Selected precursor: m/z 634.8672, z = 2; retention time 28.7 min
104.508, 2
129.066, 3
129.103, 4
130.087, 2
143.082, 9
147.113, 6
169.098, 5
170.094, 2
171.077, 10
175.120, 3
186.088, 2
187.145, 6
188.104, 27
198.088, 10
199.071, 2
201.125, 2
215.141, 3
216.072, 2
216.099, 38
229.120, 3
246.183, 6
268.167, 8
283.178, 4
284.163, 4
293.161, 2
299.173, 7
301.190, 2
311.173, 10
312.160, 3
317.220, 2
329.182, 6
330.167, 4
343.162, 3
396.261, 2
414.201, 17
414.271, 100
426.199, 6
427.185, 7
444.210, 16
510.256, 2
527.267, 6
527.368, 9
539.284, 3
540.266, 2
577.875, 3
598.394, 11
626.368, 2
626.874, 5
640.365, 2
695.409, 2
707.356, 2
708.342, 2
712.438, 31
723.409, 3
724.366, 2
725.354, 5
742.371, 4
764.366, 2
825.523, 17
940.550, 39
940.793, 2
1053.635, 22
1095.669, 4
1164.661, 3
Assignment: NTLDINAIPAVK, 99%
Mods: none
Chemical formula: C56H97N15O18
Monoisotopic mass: 1267.7136 Da
Matched intensity: 84%
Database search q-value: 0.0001
Measured neutral mass: 1267.720 Da
Order not fixed by the main ion series: N1-T2
Ion assignments: 414.271 is y4 | 940.550 is y9 | 216.099 is b2 | 712.438 is y7 | 188.104 is a2 | 1053.635 is y10 | 825.523 is y8 | 414.201 is int(DINA) | 444.210 is b4 | 598.394 is y6 | 198.088 is b2-H2O | 311.173 is b3-H2O | 268.167 is int(PAV) | 427.185 is b4-NH3 | 299.173 is int(INA) | 246.183 is y2 | 426.199 is b4-H2O | 147.113 is y1 | 329.182 is b3 | 187.145 is int(TL-CO) | 169.098 is int(PA) | 725.354 is b7-NH3 | 330.167 is int(TLD) | 742.371 is b7 | 129.103 is y1-H2O | 229.120 is int(LD) | 343.162 is int(DIN) | 312.160 is b3-NH3 | 215.141 is int(TL) | 539.284 is b5-H2O | 695.409 is y7-NH3 | 201.125 is int(LD-CO) | 724.366 is b7-H2O | 317.220 is y3 | 130.087 is y1-NH3 | 396.261 is y4-H2O | 199.071 is b2-NH3 | 186.088 is int(NA) | 301.190 is a3 | 540.266 is b5-NH3

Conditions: Sample from Desulfofundulus sp. TPOSR. Sample conditions: strain: TPOSR (DSM 110707); genome: GCF_011393055.1; material: cells; treatment: lactate (20 mM) as electron donor; time: mid-exponential phase. The proteins were cleaved with trypsin. Instrument: Orbitrap Exploris 480, HCD.